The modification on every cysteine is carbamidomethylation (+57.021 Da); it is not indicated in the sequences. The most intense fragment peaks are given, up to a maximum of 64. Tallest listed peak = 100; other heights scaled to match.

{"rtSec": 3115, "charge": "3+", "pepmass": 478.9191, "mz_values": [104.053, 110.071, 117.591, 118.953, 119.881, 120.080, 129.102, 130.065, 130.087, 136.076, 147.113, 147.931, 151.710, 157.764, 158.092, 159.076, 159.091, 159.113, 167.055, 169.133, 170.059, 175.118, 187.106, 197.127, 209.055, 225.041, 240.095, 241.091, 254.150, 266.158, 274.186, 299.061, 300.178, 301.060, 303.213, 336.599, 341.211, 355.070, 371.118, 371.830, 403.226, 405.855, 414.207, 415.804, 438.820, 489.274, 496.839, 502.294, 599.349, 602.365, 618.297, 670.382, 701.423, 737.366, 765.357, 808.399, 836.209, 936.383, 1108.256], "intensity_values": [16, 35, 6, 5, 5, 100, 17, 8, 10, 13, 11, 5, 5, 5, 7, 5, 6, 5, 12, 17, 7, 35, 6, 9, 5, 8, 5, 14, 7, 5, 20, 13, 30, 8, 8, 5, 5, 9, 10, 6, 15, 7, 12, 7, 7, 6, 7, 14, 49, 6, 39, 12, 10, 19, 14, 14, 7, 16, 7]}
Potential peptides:
1. RAGEFGFAPVEVR (confidence 0.99)
Calculated monoisotopic mass: 1433.7415 Da
Precursor error: -4.2 ppm
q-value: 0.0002
Precursor neutral mass: 1433.735 Da
Residues the ladder does not order: R1-E4, F5-G6
Identified fragments: y1 at 175.118 | y2 at 274.186 | y3 at 403.226 | y4 at 502.294 | y5 at 599.349 | y5++ at 300.178 | y6 at 670.382 | b4 at 414.207 | b6 at 618.297 | b7 at 765.357 | y1-NH3 at 158.092 | a7 at 737.366 | internal-PV-CO at 169.133 | internal-PV at 197.127 | immonium F at 120.080

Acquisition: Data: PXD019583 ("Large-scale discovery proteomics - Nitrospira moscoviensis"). Taxonomy: Nitrospira moscoviensis. Sample details: run type: fraction series; strain: M-1; genome: NZ_CP011801.1; material: cells; medium: NOB mineral salts medium with nitrite; setting: membrane bioreactor, steady state; extract: soluble protein fraction, high pH reversed-phase fractionated; fraction: high pH fraction 5. The peptides result from digestion with trypsin. MS/MS acquired on Q Exactive.